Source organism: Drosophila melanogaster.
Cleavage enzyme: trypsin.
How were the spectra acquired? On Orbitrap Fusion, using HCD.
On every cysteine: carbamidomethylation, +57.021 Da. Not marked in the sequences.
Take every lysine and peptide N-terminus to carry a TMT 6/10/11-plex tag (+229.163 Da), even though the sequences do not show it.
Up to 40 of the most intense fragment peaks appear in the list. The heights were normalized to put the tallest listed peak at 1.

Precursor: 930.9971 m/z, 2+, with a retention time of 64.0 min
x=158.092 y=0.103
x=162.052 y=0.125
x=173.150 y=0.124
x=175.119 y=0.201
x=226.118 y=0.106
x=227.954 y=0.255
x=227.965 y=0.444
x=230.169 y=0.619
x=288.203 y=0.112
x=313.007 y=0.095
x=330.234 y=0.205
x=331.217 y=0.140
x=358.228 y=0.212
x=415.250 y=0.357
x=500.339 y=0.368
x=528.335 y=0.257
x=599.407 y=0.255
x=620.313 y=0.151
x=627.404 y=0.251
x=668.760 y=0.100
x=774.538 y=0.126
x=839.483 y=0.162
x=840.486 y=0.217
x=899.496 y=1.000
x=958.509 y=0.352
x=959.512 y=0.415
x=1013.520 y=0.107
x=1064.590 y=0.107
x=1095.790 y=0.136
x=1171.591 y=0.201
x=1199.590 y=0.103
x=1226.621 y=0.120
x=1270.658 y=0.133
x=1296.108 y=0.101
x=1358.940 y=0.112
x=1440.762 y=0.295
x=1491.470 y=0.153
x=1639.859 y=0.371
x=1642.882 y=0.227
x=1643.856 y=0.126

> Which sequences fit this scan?
QGIVM(ox)EPQLPSNFR
Reliability: firm, 99%
Runners-up: none close

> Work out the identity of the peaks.
158.092 → y1-NH3+
175.119 → y1+
230.169 → whole tag
330.234 → a1+
358.228 → b1+
415.250 → b2+
500.339 → a3+
528.335 → b3+
599.407 → a4+
620.313 → y5+
627.404 → b4+
839.483 → b6-CH4SO+
958.509 → y8+
959.512 → y8+ isotope
1064.590 → b8-CH4SO+

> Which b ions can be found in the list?
b1, b2, b3 and b4.

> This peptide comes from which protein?
Titin (sls, Q9I7U4), residues 3634 to 3647 (other genes whose proteins hold it: 1).